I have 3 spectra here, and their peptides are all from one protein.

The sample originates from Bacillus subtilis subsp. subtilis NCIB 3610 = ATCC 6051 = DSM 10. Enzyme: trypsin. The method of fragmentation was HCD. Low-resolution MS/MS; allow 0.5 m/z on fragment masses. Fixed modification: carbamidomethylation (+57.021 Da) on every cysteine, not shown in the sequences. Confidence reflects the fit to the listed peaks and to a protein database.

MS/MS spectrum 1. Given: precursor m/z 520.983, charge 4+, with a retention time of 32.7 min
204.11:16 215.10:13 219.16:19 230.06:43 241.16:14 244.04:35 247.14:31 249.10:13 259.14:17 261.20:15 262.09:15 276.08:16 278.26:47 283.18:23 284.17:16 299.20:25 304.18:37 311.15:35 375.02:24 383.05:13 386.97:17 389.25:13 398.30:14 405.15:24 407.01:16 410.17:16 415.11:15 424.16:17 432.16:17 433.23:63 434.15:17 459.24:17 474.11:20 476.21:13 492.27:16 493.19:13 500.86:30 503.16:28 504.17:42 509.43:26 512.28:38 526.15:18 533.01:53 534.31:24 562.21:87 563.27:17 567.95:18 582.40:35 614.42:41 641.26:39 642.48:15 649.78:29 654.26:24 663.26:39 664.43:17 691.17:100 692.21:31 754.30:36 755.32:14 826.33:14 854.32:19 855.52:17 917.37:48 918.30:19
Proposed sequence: RFEEEYYM[Oxidation]YLDQNHK
Conf.: near certain
Peaks accounted for: 276.08 = a2; 284.17 = y2; 304.18 = b2; 398.30 = y3; 405.15 = a3; 433.23 = b3; 434.15 = b3 iso1; 459.24 = y7(2+); 509.43 = b7(2+); 526.15 = y4; 533.01 = y8(2+); 562.21 = b4; 563.27 = b4 iso1; 614.42 = y9(2+); 641.26 = y5; 691.17 = b5; 692.21 = b5 iso1; 754.30 = y6; 755.32 = y6 iso1; 826.33 = a6; 854.32 = b6; 917.37 = y7; 918.30 = y7 iso1

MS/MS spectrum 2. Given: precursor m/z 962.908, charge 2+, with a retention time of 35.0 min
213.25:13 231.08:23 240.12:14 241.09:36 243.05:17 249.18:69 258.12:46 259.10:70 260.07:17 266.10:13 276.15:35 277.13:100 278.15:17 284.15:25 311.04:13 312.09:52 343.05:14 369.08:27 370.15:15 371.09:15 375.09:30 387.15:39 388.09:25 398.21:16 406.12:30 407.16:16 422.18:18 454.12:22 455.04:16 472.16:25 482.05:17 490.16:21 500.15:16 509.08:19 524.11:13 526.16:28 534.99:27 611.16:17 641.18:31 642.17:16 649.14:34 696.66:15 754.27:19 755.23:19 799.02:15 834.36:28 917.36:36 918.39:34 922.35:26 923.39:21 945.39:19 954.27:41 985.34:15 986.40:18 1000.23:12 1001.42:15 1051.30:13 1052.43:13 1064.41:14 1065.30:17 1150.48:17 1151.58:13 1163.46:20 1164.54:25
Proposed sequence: FEEEYYM[Oxidation]YLDQNHK
Conf.: near certain
Peaks accounted for: 249.18 = a2; 259.10 = b2-H2O; 266.10 = y2-H2O; 277.13 = b2; 284.15 = y2; 398.21 = y3; 406.12 = b3; 526.16 = y4; 534.99 = b4; 641.18 = y5; 642.17 = y5 iso1; 754.27 = y6; 917.36 = y7; 1064.41 = y8

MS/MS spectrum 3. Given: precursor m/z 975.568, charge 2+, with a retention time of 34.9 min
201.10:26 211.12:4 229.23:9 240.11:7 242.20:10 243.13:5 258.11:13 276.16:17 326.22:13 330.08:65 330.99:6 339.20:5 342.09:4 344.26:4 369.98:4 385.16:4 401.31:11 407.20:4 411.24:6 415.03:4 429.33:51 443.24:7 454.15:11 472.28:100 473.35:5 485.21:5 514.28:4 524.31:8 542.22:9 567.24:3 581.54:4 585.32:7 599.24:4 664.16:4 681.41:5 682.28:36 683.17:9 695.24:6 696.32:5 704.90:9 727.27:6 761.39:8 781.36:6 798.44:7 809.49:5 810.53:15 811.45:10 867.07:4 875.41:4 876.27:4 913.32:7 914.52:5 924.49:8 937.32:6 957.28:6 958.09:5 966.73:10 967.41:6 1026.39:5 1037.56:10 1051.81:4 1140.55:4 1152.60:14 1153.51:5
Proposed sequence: TVEVLKQDLNKPLPVEK
Conf.: near certain
Peaks accounted for: 201.10 = b2; 258.11 = y2-H2O; 276.16 = y2; 330.08 = b3; 401.31 = a4; 411.24 = b4-H2O; 429.33 = b4; 472.28 = y4; 473.35 = y4 iso1; 514.28 = a5; 524.31 = b5-H2O; 542.22 = b5; 567.24 = y5-H2O; 585.32 = y5; 682.28 = y6; 683.17 = y6 iso1; 704.90 = y12(2+); 761.39 = y13(2+); 781.36 = b7-NH3; 798.44 = b7; 810.53 = y7; 811.45 = y7 iso1; 913.32 = b8; 924.49 = y8; 966.73 = precursor-H2O(2+); 1037.56 = y9; 1140.55 = b10; 1152.60 = y10; 1153.51 = y10 iso1

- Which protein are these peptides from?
  ATP synthase subunit alpha (atpA, P37808).

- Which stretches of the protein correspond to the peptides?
  TVEVLKQDLNKPLPVEK (416-432), RFEEEYYMYLDQNHK (455-469), FEEEYYMYLDQNHK (456-469).

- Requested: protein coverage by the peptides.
  Coverage = 32/502 residues = 6%.